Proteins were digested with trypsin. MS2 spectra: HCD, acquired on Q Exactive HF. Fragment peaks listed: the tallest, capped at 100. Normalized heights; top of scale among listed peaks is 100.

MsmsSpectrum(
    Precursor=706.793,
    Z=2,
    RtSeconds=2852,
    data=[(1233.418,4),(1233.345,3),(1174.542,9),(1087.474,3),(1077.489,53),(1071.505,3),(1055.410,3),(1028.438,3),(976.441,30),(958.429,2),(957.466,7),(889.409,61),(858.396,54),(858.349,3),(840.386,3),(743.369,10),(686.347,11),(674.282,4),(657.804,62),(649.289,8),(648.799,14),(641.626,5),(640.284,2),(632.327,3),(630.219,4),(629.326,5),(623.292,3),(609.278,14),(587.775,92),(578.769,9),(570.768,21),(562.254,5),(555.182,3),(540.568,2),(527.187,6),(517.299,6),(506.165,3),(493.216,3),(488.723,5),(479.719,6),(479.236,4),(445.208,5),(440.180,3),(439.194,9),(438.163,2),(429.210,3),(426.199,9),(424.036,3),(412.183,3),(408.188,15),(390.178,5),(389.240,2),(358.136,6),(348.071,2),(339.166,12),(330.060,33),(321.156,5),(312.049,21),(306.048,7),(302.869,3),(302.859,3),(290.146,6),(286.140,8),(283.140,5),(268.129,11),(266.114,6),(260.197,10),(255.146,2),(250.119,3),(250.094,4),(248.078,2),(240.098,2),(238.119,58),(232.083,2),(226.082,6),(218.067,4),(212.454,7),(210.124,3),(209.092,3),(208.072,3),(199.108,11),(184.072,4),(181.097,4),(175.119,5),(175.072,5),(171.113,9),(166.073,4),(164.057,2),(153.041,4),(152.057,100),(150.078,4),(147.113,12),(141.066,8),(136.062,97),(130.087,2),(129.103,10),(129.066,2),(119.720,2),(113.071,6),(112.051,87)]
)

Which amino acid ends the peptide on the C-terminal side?
Residue: lysine (K).

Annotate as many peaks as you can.
| m/z | ion |
|---|---|
| 147.113 | y(1) +K |
| 260.197 | y(2) +I |
| 389.240 | y(3) +E |
| 517.299 | y(4) +Q |
| 632.327 | y(5) +D |
| 889.409 | y(7) +PC[+57.0215] |
| 445.208 | y(7)^2+ |
| 976.441 | y(8) +S |
| 488.723 | y(8)^2+ |
| 1077.489 | y(9) +T |
| 1174.542 | y(10) +P |
| 587.775 | y(10)^2+ |
| 623.292 | y(11)^2+ +A |
| 129.103 | y(1)-H2O |
| 130.087 | y(1)-NH3 |
| 958.429 | y(8)-H2O |
| 479.719 | y(8)-H2O^2+ |
| 578.769 | y(10)-H2O^2+ |
| 141.066 | b(2)-H3PO4 |
| 238.119 | b(3)-H3PO4 |
| 339.166 | b(4)-H3PO4 |
| 426.199 | b(5)-H3PO4 |
| 506.165 | b(5)-H2O |
| 1055.410 | b(10)-H3PO4 |
| 657.804 | parent-H3PO4^2+ |
| 268.129 | int. PTS-H2O |
| 286.140 | int. PTS |
| 630.219 | int. PC[+57.0215]DQE |

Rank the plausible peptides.
1. S[+79.9663]APTSPC[+57.0215]DQEIK	99%

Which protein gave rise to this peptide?
Protein kinase C epsilon type (PRKCE, Q02156), residues 346 to 357.

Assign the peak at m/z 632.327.
m/z 632.327 is y(5): the last 5 residues (DQEIK), charge 1+.